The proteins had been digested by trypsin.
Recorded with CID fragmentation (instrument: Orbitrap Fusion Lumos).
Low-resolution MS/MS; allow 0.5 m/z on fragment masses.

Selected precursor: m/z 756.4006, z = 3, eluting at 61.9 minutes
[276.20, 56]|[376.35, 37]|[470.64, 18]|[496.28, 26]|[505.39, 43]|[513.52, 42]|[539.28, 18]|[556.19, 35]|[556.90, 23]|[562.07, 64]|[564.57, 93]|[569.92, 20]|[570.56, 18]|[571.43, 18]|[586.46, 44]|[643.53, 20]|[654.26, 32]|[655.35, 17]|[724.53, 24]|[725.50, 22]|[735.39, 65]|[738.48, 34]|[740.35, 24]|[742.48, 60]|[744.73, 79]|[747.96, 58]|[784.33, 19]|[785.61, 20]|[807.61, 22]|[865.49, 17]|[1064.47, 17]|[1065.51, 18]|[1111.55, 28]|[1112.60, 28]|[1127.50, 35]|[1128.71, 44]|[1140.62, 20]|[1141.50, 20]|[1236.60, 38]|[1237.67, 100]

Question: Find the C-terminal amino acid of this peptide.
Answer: Lysine [K].

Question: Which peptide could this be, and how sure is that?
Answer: (tmt)-MLEHLSSLPTQM(ox)DYK(tmt)
Certainty: 0.98

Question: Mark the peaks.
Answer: 376.35 -> y1, 539.28 -> y2, 654.26 -> y3, 1127.50 -> y7, 564.57 -> y7^2+, 740.35 -> b4, 470.64 -> b6^2+, 1140.62 -> b8, 1237.67 -> b9, 807.61 -> b12^2+, 784.33 -> y4-NH3, 505.39 -> b7-H2O^2+, 1112.60 -> a8, 655.35 -> y3 M+1

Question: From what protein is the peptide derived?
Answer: Signal peptidase complex subunit 1 (Spcs1, Q9D958), residues 60 to 74.

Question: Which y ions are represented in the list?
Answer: y1, y2, y3 and y7.

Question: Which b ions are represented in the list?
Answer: b4, b6, b8, b9 and b12.

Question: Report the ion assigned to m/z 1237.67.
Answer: That peak, m/z 1237.67, is b9: the first 9 residues (MLEHLSSLP), charge 1+.